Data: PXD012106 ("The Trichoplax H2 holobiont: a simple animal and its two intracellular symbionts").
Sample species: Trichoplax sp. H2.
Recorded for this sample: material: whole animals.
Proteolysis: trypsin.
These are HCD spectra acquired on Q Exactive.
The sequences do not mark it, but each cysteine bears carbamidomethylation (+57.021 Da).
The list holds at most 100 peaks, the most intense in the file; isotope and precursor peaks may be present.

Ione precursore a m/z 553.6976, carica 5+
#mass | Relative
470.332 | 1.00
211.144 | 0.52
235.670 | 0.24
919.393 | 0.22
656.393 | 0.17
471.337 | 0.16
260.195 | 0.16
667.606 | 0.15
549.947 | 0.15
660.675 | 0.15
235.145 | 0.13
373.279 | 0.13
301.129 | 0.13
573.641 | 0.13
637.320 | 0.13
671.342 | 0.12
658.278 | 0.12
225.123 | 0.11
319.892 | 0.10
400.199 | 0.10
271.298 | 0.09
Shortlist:
1) VYHEEFNPPKVPLKDDVTGEPLIK, 90%
Elemental formula: C128H198N30O38
Precursor error: +1.2 ppm
Cleavages seen: 7 of 23
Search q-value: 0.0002
Measured neutral mass: 2763.452 Da
Order taken from the database: V1-H3, F6-N7, P8-T18, G19-E20, I23-K24
Fragment matches: [(211.144, "PL internal"), (235.145, "a2"), (235.670, "y4^2"), (260.195, "y2"), (301.129, "YH internal"), (373.279, "y3"), (400.199, "b3"), (470.332, "y4"), (471.337, "y4+i"), (656.393, "y6"), (658.278, "b5"), (919.393, "b7")]